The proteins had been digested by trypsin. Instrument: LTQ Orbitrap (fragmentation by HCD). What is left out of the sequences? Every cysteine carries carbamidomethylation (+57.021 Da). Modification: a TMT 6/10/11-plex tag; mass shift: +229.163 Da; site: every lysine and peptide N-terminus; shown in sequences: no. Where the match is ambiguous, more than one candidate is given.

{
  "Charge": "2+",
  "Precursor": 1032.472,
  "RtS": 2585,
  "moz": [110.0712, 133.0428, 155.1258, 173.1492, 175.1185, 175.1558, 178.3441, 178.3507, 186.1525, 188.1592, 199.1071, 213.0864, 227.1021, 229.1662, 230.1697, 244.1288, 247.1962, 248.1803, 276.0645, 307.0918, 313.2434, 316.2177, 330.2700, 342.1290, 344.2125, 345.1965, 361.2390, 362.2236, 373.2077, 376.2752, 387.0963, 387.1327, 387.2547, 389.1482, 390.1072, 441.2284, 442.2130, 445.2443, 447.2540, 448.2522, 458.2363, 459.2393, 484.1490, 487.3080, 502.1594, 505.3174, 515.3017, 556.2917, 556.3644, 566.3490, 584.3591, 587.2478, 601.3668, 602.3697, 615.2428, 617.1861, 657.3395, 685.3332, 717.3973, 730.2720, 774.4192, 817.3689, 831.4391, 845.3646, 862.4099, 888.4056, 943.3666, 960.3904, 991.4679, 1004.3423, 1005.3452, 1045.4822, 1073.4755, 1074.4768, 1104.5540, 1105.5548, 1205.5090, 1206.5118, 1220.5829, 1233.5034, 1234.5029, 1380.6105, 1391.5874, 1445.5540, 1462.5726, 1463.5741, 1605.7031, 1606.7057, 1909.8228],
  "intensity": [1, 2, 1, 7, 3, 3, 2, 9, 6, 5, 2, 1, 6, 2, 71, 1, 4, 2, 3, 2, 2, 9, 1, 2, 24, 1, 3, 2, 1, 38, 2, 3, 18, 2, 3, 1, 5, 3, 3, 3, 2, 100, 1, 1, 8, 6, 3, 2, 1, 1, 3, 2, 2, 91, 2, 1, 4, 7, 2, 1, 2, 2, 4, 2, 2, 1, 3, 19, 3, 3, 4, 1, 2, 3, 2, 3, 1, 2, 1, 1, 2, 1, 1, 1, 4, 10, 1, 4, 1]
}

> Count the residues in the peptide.
Length: 14 residues.

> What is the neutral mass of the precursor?
Applying (m/z − 1.00728) × 2 yields 2062.929 Da.

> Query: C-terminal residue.
Lysine, written K.

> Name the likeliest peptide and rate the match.
NDPECDLCGGDPEK
Confidence: 99%

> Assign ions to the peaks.
mz,ion
459.2393,b2+
602.3697,y3+
230.1697,cleaved tag
376.2752,y1+
344.2125,b1+
960.3904,b6+
316.2177,a1+
502.1594,internal DPEC
685.3332,b4+
505.3174,y2+
227.1021,internal PE
442.2130,b2-NH3+
831.4391,y6+
657.3395,a4+
1462.5726,b11+
387.1327,internal PEC
390.1072,internal CGGD
276.0645,internal CD
584.3591,y3-H2O+
943.3666,b6-NH3+
991.4679,y7+
845.3646,b5+
717.3973,y4+
817.3689,a5+
1104.5540,y8+
199.1071,internal PE-CO
389.1482,internal CDL
342.1290,internal DPE
1073.4755,b7+
556.2917,b3+
774.4192,y5+
615.2428,internal PECDL
133.0428,C(cam) immonium
1045.4822,a7+
1445.5540,b11-NH3+
1233.5034,b8+
1205.5090,a8+
213.0864,internal DP
441.2284,b2-H2O+
487.3080,y2-H2O+
1605.7031,y12+

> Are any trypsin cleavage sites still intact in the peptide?
No.

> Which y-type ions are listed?
y1, y2, y3, y4, y5, y6, y7, y8 and y12.

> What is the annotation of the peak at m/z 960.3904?
m/z 960.3904 is b6+: the first 6 residues (NDPECD), charge 1+.